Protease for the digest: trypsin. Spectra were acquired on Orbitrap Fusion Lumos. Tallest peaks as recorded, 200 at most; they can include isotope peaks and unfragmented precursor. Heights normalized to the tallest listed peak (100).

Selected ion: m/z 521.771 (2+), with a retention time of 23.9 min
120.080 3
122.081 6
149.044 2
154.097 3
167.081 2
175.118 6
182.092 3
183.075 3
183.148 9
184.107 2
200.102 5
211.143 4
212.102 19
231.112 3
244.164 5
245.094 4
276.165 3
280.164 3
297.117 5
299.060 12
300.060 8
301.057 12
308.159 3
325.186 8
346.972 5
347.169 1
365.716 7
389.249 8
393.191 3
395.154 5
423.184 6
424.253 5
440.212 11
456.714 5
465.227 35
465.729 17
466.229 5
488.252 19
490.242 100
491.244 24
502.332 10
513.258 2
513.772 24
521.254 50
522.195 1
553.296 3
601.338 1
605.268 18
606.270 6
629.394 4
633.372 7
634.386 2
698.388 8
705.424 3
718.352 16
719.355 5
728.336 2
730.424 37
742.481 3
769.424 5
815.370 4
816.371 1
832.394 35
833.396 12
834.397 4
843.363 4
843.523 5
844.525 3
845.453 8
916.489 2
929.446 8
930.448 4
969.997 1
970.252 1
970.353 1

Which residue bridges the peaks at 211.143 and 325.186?
The distance between the peaks is 114.043, which fits the residue mass of asparagine (N), 114.043.

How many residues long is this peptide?
Peptide length = 9 residues.

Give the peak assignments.
175.118 -> y1, 183.148 -> a2, 184.107 -> internal-PN-CO, 211.143 -> b2, 212.102 -> internal-PN, 308.159 -> b3-NH3, 325.186 -> b3, 393.191 -> y3, 440.212 -> internal-PNID, 456.714 -> y8-NH3++, 465.227 -> y8++, 465.729 -> y8++ isotope, 466.229 -> y8++ 2nd isotope, 490.242 -> y4, 491.244 -> y4 isotope, 513.258 -> prec-NH3++, 553.296 -> b5, 605.268 -> y5, 606.270 -> y5 isotope, 718.352 -> y6, 719.355 -> y6 isotope, 815.370 -> y7-NH3, 816.371 -> y7-NH3 isotope, 832.394 -> y7, 833.396 -> y7 isotope, 834.397 -> y7 2nd isotope, 929.446 -> y8, 930.448 -> y8 isotope

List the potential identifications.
{"LPNIDPSMR": "99%"}

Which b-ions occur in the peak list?
b2, b3 and b5.

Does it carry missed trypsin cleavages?
No, none.